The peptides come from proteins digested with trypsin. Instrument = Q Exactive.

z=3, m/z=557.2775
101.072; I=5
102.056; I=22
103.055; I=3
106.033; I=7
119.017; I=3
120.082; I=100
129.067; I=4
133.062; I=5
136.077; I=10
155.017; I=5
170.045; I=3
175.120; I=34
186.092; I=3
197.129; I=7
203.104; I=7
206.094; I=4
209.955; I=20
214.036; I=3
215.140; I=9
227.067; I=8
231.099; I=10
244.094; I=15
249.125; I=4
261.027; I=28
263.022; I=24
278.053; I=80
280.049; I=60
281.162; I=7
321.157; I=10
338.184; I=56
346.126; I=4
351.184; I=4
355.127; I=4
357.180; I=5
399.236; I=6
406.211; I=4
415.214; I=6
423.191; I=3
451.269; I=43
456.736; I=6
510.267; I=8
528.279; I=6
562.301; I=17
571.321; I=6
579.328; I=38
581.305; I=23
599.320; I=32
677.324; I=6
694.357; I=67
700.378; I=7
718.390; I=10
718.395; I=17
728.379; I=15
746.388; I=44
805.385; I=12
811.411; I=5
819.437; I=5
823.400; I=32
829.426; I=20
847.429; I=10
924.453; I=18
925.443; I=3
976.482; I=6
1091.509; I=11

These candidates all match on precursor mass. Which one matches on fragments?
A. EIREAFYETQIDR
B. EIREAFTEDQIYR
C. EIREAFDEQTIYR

EIREAFTEDQIYR, candidate B. The b and y ions that match come to 6 for A, 14 for B and 8 for C.

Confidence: confident
Peaks accounted for: 101.072 -> imm. Q, 102.056 -> a1, 120.082 -> imm. F, 136.077 -> imm. Y, 175.120 -> y1, 203.104 -> int TE-CO, 215.140 -> a2, 231.099 -> int TE, 244.094 -> int DQ, 249.125 -> int FT, 321.157 -> y2-NH3, 338.184 -> y2, 346.126 -> int TED, 357.180 -> int DQI, 399.236 -> b3, 415.214 -> b7-H2O++, 451.269 -> y3, 510.267 -> b4-H2O, 528.279 -> b4, 562.301 -> y4-NH3, 571.321 -> a5, 579.328 -> y4, 581.305 -> b5-H2O, 599.320 -> b5, 677.324 -> y5-NH3, 694.357 -> y5, 718.395 -> a6, 728.379 -> b6-H2O, 746.388 -> b6, 805.385 -> y6-H2O, 819.437 -> a7, 823.400 -> y6, 829.426 -> b7-H2O, 847.429 -> b7, 924.453 -> y7, 976.482 -> b8, 1091.509 -> b9